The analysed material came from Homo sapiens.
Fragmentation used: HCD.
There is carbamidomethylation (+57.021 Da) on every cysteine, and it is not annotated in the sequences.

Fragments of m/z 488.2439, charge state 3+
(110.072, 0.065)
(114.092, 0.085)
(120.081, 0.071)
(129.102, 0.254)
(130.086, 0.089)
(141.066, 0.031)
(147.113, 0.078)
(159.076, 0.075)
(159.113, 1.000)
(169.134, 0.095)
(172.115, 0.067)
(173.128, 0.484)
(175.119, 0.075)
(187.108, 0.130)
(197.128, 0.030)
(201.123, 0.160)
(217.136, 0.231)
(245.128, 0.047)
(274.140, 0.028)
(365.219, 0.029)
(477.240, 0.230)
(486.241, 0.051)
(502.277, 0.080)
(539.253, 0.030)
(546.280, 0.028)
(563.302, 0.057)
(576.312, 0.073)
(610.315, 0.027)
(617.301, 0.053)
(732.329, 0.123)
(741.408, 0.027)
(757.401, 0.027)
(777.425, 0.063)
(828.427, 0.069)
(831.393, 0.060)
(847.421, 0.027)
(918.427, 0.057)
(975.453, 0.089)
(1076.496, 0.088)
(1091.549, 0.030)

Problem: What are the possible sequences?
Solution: SVSITGSVDDHFAK
Certainty: 0.99

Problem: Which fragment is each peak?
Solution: [(110.072, "imm. H"), (120.081, "imm. F"), (129.102, "y1-H2O"), (130.086, "y1-NH3"), (141.066, "int(TG-H2O)"), (147.113, "y1"), (159.076, "int(TG)"), (159.113, "a2"), (187.108, "b2"), (201.123, "y2-NH3"), (274.140, "b3"), (365.219, "y3"), (502.277, "y4"), (617.301, "y5"), (732.329, "y6"), (831.393, "y7"), (918.427, "y8"), (975.453, "y9"), (1076.496, "y10")]

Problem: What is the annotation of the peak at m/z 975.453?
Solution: m/z 975.453 is labelled y9, which refers to the last 9 residues (GSVDDHFAK), charge 1+.

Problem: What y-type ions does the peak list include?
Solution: y1, y3, y4, y5, y6, y7, y8, y9 and y10.

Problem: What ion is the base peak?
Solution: m/z 159.113 is labelled a2, which refers to the first 2 residues (SV), charge 1+, minus CO.

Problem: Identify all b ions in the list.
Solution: b2 and b3.